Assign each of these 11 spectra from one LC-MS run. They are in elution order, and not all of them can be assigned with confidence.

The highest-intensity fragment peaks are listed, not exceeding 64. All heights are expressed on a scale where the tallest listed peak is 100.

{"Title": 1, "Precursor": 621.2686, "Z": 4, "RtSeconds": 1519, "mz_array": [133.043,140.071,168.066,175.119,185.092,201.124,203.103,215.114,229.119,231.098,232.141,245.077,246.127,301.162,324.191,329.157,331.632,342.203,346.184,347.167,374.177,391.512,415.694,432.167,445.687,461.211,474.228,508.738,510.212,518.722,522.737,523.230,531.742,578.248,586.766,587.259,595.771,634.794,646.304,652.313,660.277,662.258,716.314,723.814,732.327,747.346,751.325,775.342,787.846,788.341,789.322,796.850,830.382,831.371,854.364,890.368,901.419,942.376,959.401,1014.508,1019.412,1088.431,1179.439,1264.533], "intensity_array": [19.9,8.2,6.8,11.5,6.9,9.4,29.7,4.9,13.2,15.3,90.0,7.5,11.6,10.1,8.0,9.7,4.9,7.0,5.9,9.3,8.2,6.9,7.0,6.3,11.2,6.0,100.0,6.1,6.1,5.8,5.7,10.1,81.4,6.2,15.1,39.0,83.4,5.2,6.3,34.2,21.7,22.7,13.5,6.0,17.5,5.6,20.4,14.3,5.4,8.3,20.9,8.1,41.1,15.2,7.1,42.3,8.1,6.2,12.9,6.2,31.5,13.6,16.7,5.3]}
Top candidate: TEC(+57.02)RDIDEC(+57.02)LQN(+0.98)GRIC(+57.02)NN(+0.98)GR (0.90); alternatively TEC(+57.02)RDIDEC(+57.02)LQN(+0.98)GRIC(+57.02)N(+0.98)NGR (0.05)
Molecular formula: C94H156N34O39S3 | Error: +0.9 ppm | Order not shown by the fragments: T1-E2, C3-D5, G13-C16
Annotation for the leading candidate:
* 175.119 = y1
* 232.141 = y2
* 347.167 = y3
* 461.211 = y4
* 474.228 = y8^2
* 531.742 = y9^2
* 595.771 = y10^2
* 652.313 = y11^2
* 732.327 = y12^2
* 796.850 = y13^2
* 854.364 = y14^2
* 751.325 = y18^3
* 231.098 = b2
* 662.258 = b5
* 331.632 = b5^2
* 775.342 = b6
* 890.368 = b7
* 445.687 = b7^2
* 1019.412 = b8
* 510.212 = b8^2
* 1179.439 = b9
* 215.114 = y2-NH3
* 329.157 = y3-H2O
* 523.230 = y9-NH3^2
* 587.259 = y10-NH3^2
* 723.814 = y12-NH3^2
* 787.846 = y13-H2O^2
* 788.341 = y13-NH3^2
* 203.103 = a2
* 747.346 = a6
* 201.124 = internal-DI-CO
* 229.119 = internal-DI
* 245.077 = internal-DE
* 432.167 = internal-C(+57.02)RD
* 133.043 = immonium C(cam)

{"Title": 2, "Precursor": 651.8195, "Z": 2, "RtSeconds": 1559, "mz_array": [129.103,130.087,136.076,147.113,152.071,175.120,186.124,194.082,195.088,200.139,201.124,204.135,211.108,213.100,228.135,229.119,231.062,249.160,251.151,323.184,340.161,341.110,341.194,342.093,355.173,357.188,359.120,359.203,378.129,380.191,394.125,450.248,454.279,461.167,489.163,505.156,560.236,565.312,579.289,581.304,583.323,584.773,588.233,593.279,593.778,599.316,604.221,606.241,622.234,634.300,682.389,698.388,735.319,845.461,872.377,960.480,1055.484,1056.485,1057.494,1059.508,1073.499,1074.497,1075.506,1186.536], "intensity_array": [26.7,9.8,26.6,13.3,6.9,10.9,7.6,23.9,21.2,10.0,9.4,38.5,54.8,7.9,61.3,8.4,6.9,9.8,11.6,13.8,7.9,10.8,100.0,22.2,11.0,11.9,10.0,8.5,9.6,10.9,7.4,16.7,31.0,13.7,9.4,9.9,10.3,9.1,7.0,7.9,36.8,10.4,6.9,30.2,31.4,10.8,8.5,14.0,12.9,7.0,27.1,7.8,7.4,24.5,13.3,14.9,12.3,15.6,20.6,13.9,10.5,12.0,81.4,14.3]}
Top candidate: no peptide assigned

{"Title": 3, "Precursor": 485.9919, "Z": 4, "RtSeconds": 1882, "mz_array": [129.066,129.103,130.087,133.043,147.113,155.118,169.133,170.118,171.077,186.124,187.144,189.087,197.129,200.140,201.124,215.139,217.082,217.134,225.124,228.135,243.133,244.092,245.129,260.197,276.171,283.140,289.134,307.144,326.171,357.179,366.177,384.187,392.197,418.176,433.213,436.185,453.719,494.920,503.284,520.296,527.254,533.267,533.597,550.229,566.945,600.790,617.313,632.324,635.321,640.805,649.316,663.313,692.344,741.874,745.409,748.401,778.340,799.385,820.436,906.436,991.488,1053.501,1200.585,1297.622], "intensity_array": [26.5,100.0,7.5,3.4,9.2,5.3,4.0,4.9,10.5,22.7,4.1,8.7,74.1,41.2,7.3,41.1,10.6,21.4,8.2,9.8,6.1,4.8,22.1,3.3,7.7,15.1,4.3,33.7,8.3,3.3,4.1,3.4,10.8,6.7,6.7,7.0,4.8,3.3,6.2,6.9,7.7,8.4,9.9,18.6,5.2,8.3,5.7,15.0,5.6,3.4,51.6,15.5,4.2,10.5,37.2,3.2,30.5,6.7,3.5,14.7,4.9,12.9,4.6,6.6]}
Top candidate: EITN(+0.98)GKPFFKDINEC(+57.02)K (0.98)
Molecular formula: C86H133N21O28S | Error: +1.8 ppm | Order not shown by the fragments: E1-I2, G5-K6
Annotation:
* 147.113 = y1
* 307.144 = y2
* 436.185 = y3
* 550.229 = y4
* 663.313 = y5
* 778.340 = y6
* 906.436 = y7
* 453.719 = y7^2
* 1053.501 = y8
* 527.254 = y8^2
* 1200.585 = y9
* 600.790 = y9^2
* 1297.622 = y10
* 649.316 = y10^2
* 433.213 = y10^3
* 741.874 = y12^2
* 494.920 = y12^3
* 799.385 = y13^2
* 533.267 = y13^3
* 566.945 = y14^3
* 243.133 = b2
* 129.103 = y1-H2O
* 130.087 = y1-NH3
* 289.134 = y2-H2O
* 418.176 = y3-H2O
* 640.805 = y10-NH3^2
* 225.124 = b2-H2O
* 326.171 = b3-H2O
* 215.139 = a2
* 357.179 = internal-INE
* 392.197 = internal-PFF
* 520.296 = internal-KPFF
* 635.321 = internal-PFFKD
* 748.401 = internal-PFFKDI
* 133.043 = immonium C(cam)
* 533.597 = y13^3+i

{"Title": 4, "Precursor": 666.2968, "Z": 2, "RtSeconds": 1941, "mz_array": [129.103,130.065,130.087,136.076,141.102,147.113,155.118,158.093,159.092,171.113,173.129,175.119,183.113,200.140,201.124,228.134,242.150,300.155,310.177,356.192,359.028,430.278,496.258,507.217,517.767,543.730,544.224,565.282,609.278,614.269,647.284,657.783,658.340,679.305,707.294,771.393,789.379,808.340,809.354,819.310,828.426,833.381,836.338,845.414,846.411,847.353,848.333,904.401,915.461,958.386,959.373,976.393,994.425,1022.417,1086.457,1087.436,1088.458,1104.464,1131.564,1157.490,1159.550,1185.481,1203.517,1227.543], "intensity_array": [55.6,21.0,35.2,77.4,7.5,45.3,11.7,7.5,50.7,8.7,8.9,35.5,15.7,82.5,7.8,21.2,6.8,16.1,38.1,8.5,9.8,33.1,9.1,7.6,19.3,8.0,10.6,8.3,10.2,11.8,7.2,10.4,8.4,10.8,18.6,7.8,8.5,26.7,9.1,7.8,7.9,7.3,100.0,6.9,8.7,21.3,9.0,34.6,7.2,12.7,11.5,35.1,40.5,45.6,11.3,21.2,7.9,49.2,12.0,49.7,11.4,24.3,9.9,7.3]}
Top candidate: NLQEAEEWYK plus a sodium ion in place of a proton (+21.982 Da), site not determined (0.90)
Annotation:
* 147.113 = y1
* 310.177 = y2
* 496.258 = y3
* 647.284 = y4
* 847.353 = y6
* 976.393 = y7
* 1104.464 = y8
* 609.278 = y9^2
* 228.134 = b2
* 356.192 = b3
* 836.338 = b7
* 1022.417 = b8
* 1185.481 = b9
* 129.103 = y1-H2O
* 130.087 = y1-NH3
* 958.386 = y7-H2O
* 959.373 = y7-NH3
* 1086.457 = y8-H2O
* 1087.436 = y8-NH3
* 543.730 = y8-H2O^2
* 544.224 = y8-NH3^2
* 819.310 = b7-NH3
* 200.140 = a2
* 808.340 = a7
* 994.425 = a8
* 1157.490 = a9
* 657.783 = precursor-NH3^2
* 242.150 = internal-LQ
* 136.076 = immonium Y
* 159.092 = immonium W

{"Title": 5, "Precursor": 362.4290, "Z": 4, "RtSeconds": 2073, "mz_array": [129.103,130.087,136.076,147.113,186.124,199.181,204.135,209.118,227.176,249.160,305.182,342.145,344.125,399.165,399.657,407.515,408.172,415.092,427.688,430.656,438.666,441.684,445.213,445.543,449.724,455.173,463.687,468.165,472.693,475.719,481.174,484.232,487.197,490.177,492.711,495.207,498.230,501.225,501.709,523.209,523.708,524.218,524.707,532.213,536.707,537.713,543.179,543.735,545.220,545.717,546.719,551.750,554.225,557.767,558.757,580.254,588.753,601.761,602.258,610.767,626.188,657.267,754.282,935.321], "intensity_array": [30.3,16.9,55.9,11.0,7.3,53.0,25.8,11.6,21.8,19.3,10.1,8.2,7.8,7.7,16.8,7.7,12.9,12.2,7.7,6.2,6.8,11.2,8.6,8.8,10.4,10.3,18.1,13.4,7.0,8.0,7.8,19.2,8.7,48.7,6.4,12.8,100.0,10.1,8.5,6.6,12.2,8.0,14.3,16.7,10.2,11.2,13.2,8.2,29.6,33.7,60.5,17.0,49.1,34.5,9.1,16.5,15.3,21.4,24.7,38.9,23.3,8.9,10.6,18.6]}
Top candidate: IILYENPNFTGK, carrying a calcium ion in place of two protons (+37.947 Da) at an undetermined site (0.90)
Annotation:
* 147.113 = y1
* 204.135 = y2
* 305.182 = y3
* 472.693 = y8^2
* 554.225 = y9^2
* 610.767 = y10^2
* 227.176 = b2
* 129.103 = y1-H2O
* 130.087 = y1-NH3
* 186.124 = y2-H2O
* 463.687 = y8-H2O^2
* 545.220 = y9-H2O^2
* 545.717 = y9-NH3^2
* 601.761 = y10-H2O^2
* 602.258 = y10-NH3^2
* 199.181 = a2
* 136.076 = immonium Y

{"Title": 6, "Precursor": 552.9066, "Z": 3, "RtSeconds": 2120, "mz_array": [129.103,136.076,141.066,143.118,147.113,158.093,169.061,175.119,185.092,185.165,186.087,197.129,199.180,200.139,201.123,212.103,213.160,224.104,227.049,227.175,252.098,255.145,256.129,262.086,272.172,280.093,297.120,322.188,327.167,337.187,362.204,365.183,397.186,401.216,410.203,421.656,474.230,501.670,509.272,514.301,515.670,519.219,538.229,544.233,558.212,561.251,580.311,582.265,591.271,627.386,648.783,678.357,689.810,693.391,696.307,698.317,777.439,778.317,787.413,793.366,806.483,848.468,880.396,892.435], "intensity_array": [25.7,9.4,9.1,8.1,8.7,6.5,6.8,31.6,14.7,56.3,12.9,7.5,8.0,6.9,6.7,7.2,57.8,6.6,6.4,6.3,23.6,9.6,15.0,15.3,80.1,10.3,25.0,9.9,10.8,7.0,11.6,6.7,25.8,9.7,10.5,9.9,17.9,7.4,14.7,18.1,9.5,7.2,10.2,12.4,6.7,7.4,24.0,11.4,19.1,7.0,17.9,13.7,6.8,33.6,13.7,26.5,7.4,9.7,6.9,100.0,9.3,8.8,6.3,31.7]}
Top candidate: TC(+57.02)VDINEC(+57.02)LLEPR and a calcium ion in place of two protons (+37.947 Da), position not fixed by the fragments (0.90)
Annotation:
* 175.119 = y1
* 272.172 = y2
* 401.216 = y3
* 514.301 = y4
* 627.386 = y5
* 787.413 = y6
* 591.271 = y9^2
* 648.783 = y10^2
* 698.317 = y11^2
* 262.086 = b2
* 158.093 = y1-NH3
* 255.145 = y2-NH3
* 582.265 = y9-H2O^2
* 689.810 = y11-NH3^2

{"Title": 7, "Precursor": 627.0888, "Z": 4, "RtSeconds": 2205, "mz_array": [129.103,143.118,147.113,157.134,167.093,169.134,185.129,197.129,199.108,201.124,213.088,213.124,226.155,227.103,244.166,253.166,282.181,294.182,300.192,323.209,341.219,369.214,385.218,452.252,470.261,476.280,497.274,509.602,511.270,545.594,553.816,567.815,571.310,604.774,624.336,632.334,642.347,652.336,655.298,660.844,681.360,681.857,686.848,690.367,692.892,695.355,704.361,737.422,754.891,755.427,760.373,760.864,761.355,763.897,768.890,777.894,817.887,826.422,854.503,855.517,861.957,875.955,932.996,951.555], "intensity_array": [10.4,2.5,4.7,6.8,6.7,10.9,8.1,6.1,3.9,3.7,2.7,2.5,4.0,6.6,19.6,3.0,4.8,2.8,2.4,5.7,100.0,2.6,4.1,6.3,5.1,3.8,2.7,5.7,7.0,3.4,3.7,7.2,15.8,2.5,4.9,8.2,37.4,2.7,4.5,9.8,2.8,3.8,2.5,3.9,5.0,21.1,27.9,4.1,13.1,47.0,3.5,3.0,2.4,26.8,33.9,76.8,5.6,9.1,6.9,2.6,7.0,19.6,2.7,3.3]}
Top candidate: LRDKQWH(+57.02)LEGSFPVLATEPPK (0.55); alternatively LRDK(+57.02)QWHLEGSFPVLATEPPK (0.15)
Annotation for the leading candidate:
* 147.113 = y1
* 244.166 = y2
* 341.219 = y3
* 470.261 = y4
* 571.310 = y5
* 642.347 = y6
* 755.427 = y7
* 854.503 = y8
* 951.555 = y9
* 476.280 = y9^2
* 385.218 = b3
* 511.270 = b7^2
* 567.815 = b8^2
* 632.334 = b9^2
* 660.844 = b10^2
* 704.361 = b11^2
* 777.894 = b12^2
* 826.422 = b13^2
* 875.955 = b14^2
* 129.103 = y1-H2O
* 226.155 = y2-H2O
* 323.209 = y3-H2O
* 452.252 = y4-H2O
* 737.422 = y7-H2O
* 369.214 = y7-H2O^2
* 253.166 = b2-NH3
* 652.336 = b10-NH3^2
* 695.355 = b11-H2O^2
* 768.890 = b12-H2O^2
* 157.134 = internal-LA-CO
* 169.134 = internal-PV-CO
* 185.129 = internal-LA
* 197.129 = internal-PV
* 199.108 = internal-EP-CO
* 227.103 = internal-EP

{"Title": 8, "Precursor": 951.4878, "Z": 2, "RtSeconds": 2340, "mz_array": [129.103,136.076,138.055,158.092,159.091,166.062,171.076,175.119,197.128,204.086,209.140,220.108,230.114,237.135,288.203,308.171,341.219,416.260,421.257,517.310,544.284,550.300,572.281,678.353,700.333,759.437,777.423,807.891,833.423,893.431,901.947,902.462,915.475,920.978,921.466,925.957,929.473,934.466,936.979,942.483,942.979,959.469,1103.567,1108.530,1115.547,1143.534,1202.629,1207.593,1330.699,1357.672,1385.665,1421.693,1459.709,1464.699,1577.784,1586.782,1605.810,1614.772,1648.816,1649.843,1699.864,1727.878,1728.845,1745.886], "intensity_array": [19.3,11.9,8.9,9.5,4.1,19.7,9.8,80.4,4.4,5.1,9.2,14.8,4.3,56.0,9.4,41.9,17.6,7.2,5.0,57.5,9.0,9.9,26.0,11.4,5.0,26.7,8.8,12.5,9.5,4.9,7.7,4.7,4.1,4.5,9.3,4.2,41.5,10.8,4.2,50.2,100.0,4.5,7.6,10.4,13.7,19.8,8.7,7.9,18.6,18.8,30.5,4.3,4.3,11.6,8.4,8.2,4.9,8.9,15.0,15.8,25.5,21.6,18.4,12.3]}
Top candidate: VHALEQVSQELETQLR plus a sodium ion in place of a proton (+21.982 Da), site not determined (0.90)
Annotation:
* 175.119 = y1
* 288.203 = y2
* 416.260 = y3
* 517.310 = y4
* 759.437 = y6
* 1103.567 = y9
* 1202.629 = y10
* 1330.699 = y11
* 833.423 = y14^2
* 901.947 = y15^2
* 237.135 = b2
* 308.171 = b3
* 421.257 = b4
* 572.281 = b5
* 700.333 = b6
* 1143.534 = b10
* 1385.665 = b12
* 1614.772 = b14
* 807.891 = b14^2
* 1727.878 = b15
* 158.092 = y1-NH3
* 1464.699 = y12-NH3
* 1577.784 = y13-NH3
* 1648.816 = y14-NH3
* 893.431 = y15-NH3^2
* 209.140 = a2
* 544.284 = a5
* 1115.547 = a10
* 1357.672 = a12
* 1586.782 = a14
* 1699.864 = a15
* 942.483 = precursor-H2O^2
* 942.979 = precursor-NH3^2
* 230.114 = internal-TQ

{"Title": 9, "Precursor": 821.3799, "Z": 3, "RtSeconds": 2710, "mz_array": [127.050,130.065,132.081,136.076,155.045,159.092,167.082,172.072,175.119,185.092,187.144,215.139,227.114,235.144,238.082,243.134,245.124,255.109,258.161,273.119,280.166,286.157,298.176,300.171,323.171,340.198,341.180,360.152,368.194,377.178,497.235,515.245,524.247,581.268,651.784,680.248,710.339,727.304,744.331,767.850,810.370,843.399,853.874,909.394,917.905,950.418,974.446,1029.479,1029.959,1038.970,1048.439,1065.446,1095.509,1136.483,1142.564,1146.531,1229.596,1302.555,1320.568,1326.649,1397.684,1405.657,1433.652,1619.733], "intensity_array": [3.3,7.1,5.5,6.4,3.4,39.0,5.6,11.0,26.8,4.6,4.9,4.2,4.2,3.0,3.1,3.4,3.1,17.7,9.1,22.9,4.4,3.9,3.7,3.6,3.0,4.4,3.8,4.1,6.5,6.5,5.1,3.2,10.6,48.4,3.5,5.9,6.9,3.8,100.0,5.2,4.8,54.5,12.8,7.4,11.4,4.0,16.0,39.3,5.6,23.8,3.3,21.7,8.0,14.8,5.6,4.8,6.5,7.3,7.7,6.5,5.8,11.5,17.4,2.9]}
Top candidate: GNTIEIQGDDAPSLWVYGFSDR with a sodium ion in place of a proton (+21.982 Da); the site is not settled (0.90)
Annotation:
* 175.119 = y1
* 377.178 = y3
* 524.247 = y4
* 581.268 = y5
* 744.331 = y6
* 843.399 = y7
* 1029.479 = y8
* 1142.564 = y9
* 1229.596 = y10
* 1326.649 = y11
* 1397.684 = y12
* 853.874 = y15^2
* 917.905 = y16^2
* 974.446 = y17^2
* 1038.970 = y18^2
* 1095.509 = y19^2
* 172.072 = b2
* 273.119 = b3
* 515.245 = b5
* 950.418 = b9
* 1065.446 = b10
* 1136.483 = b11
* 1320.568 = b13
* 1433.652 = b14
* 1619.733 = b15
* 360.152 = y3-NH3
* 727.304 = y6-NH3
* 909.394 = y16-NH3^2
* 1029.959 = y18-H2O^2
* 155.045 = b2-NH3
* 255.109 = b3-H2O
* 368.194 = b4-H2O
* 497.235 = b5-H2O
* 1302.555 = b13-H2O
* 245.124 = a3
* 1405.657 = a14
* 167.082 = internal-PS-H2O
* 185.092 = internal-PS
* 187.144 = internal-TI-CO
* 215.139 = internal-TI
* 243.134 = internal-IE
* 258.161 = internal-WV-CO
* 280.166 = internal-PSL-H2O
* 286.157 = internal-WV
* 298.176 = internal-PSL
* 300.171 = internal-LW
* 136.076 = immonium Y
* 159.092 = immonium W

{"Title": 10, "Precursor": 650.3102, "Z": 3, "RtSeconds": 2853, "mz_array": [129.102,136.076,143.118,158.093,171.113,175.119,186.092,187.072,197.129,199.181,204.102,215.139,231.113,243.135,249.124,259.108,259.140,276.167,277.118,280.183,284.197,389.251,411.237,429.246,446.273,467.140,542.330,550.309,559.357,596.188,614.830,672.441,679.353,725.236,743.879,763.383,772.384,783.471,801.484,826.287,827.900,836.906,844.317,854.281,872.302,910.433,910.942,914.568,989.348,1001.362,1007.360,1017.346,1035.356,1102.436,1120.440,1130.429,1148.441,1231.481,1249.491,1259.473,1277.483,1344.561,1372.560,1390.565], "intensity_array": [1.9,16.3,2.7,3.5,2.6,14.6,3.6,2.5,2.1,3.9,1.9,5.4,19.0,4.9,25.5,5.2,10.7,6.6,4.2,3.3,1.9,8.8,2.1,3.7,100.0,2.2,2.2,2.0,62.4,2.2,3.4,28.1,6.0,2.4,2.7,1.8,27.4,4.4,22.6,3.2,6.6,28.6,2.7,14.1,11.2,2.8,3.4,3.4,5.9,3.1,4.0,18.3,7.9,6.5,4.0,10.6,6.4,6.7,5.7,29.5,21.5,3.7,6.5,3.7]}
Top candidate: no confident match

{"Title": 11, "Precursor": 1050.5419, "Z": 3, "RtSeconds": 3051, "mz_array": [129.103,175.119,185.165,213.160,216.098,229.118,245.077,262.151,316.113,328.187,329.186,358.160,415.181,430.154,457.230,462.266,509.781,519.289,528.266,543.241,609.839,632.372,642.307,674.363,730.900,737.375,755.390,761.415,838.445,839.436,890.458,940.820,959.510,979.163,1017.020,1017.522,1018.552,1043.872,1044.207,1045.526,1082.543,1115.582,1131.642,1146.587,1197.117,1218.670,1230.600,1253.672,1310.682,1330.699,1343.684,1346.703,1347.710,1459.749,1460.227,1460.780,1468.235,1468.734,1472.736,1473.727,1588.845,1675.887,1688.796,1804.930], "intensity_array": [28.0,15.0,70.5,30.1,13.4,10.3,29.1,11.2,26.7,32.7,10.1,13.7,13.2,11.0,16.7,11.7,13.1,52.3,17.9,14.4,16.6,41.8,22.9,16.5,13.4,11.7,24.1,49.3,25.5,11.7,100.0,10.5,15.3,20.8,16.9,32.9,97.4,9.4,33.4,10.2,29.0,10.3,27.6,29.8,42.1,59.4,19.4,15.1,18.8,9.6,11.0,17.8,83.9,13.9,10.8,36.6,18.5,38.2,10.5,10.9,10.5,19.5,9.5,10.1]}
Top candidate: VIDEANLTKMDLESQIESLKEELGSLSR isolated at M+2 (0.99)
Molecular formula: C133H227N35O50S | Order not shown by the fragments: V1-I2, S25-L26
Annotation:
* 175.119 = y1
* 262.151 = y2
* 462.266 = y4
* 519.289 = y5
* 632.372 = y6
* 761.415 = y7
* 890.458 = y8
* 1018.552 = y9
* 509.781 = y9^2
* 1131.642 = y10
* 1218.670 = y11
* 609.839 = y11^2
* 1347.710 = y12
* 674.363 = y12^2
* 1460.780 = y13
* 730.900 = y13^2
* 1588.845 = y14
* 1675.887 = y15
* 838.445 = y15^2
* 1804.930 = y16
* 959.510 = y17^2
* 1017.020 = y18^2
* 1082.543 = y19^2
* 1146.587 = y20^2
* 1197.117 = y21^2
* 1253.672 = y22^2
* 1310.682 = y23^2
* 940.820 = y25^3
* 1468.235 = y26^2
* 979.163 = y26^3
* 213.160 = b2
* 328.187 = b3
* 457.230 = b4
* 528.266 = b5
* 642.307 = b6
* 755.390 = b7
* 1115.582 = b10
* 1230.600 = b11
* 1343.684 = b12
* 1472.736 = b13
* 1330.699 = y12-NH3
* 737.375 = b7-H2O
* 185.165 = a2
* 1043.872 = precursor-H2O^3
* 1044.207 = precursor-NH3^3
* 216.098 = internal-SQ
* 229.118 = internal-ID
* 245.077 = internal-DE
* 316.113 = internal-DEA
* 358.160 = internal-IDE
* 430.154 = internal-DEAN
* 1017.522 = y18^2+i
* 1468.734 = y26^2+i
* 1473.727 = b13+i

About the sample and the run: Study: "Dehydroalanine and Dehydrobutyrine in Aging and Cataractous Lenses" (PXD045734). Sample organism: Homo sapiens. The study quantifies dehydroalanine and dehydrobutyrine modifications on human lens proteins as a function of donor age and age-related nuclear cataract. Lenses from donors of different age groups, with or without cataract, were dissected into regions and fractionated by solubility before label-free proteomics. Sample details: material: lens fiber cells; extract: urea-insoluble fraction. Protein digestion was performed with trypsin. Note that the data were acquired on Q Exactive with HCD fragmentation.